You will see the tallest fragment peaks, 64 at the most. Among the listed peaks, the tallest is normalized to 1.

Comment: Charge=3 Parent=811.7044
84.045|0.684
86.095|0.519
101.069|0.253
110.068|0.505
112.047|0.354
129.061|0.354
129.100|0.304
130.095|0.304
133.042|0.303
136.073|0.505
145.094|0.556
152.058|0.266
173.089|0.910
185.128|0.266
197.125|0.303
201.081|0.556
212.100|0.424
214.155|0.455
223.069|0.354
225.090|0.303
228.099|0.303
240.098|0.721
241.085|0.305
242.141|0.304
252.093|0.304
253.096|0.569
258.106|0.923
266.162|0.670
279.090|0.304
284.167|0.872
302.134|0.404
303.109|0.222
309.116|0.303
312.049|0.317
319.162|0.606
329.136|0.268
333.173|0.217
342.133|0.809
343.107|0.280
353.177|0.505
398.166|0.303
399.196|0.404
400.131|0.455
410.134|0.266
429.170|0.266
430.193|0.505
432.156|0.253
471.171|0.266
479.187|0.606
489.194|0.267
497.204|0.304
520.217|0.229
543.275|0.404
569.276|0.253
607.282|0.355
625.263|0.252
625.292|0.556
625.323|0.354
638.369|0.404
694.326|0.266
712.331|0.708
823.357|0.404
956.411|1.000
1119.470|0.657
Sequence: TAEQILAEQC[Carbamidomethyl]AVYDESPEDHK
Conf.: very strong, 99%
Modified residues: carbamidomethylation on C10
Molecular formula: C102H157N27O40S
Calculated monoisotopic mass: 2432.0802 Da
Precursor mass error: +4.6 ppm
Intensity explained: 41%
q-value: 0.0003
Source protein: Antilisterial bacteriocin subtilosin biosynthesis protein AlbA (albA, P71011)
Protein positions: 60-80
Protein's organism: Bacillus subtilis
Residues the ladder does not order: T1-A2, L6-V12, D14-E15, P17-E18, H20-K21
Ions assigned: 84.045 imm. E-H2O | 86.095 imm. L/I | 101.069 imm. Q | 129.100 y1-H2O | 133.042 imm. C(cam) | 145.094 a2 | 173.089 b2 | 266.162 y2-H2O | 284.167 y2 | 302.134 b3 | 399.196 y3 | 430.193 b4 | 479.187 int. PEDH | 543.275 b5 | 607.282 y5-H2O | 625.292 y5 | 694.326 y6-H2O | 712.331 y6 | 823.357 y7-H2O | 956.411 y8 | 1119.470 y9

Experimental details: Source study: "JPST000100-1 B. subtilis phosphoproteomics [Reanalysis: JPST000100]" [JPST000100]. The material is from Bacillus subtilis. The sample: extract: phosphopeptide enrichment. enzyme=trypsin. Data were collected on TripleTOF 5600.